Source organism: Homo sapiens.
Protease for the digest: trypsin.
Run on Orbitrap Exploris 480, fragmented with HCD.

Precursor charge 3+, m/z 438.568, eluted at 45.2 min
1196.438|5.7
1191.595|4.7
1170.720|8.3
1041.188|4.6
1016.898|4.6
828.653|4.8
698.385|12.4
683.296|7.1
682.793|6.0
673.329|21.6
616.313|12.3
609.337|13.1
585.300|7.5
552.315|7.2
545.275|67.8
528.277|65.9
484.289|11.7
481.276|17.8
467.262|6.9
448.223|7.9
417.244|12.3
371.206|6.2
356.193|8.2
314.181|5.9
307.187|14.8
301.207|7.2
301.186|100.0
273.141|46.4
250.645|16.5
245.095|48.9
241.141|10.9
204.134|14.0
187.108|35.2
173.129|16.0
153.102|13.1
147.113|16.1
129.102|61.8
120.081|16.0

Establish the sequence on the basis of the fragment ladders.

The precursor m/z of 438.568 at charge 3+ translates to a neutral mass of 1312.682 Da.

Series: y; read from: C-terminus; start: water plus a proton (19.018):
y1 147.113: +128.095 = K
y2 204.134: +57.021 = G
y3 301.186: +97.052 = P
y4 448.223: +147.037 = M(+15.99)
y5 545.275: +97.052 = P
y6 616.313: +71.038 = A
y7 673.329: +57.016 = G
MH+ exceeds the last y ion by 640.36, corresponding to an unresolved gap

b series, read from the N-terminus, beginning at a proton (1.007):
b? 528.277: +527.270 = an unresolved gap
b? 698.385: +170.108 = possibly A + V, or G + L/I (order not shown)

From b 528.277, y 673.329 and the neutral mass: 113.09 = L/I

These steps get as far as <gap 527.270>LGAPM[Oxidation]PGK, leaving the gaps open. I and L are not distinguished.

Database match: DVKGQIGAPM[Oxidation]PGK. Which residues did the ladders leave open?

527.270: DVKGQ, 527.270 by calculation
Whole peptide: calculated 1312.681 Da, measured 1312.682.

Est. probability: 99%
Matched peaks:
mz,ion
129.10,y1-H2O
147.11,y1
187.11,a2
204.13,y2
241.14,y5-CH4SO++
245.10,internal PM[Oxidation]
273.14,y5++
301.19,y3
314.18,internal KGQ
356.19,internal GQIG
448.22,y4
481.28,y5-CH4SO
528.28,b5
545.28,y5
552.32,y6-CH4SO
609.34,y7-CH4SO
616.31,y6
673.33,y7
698.39,b7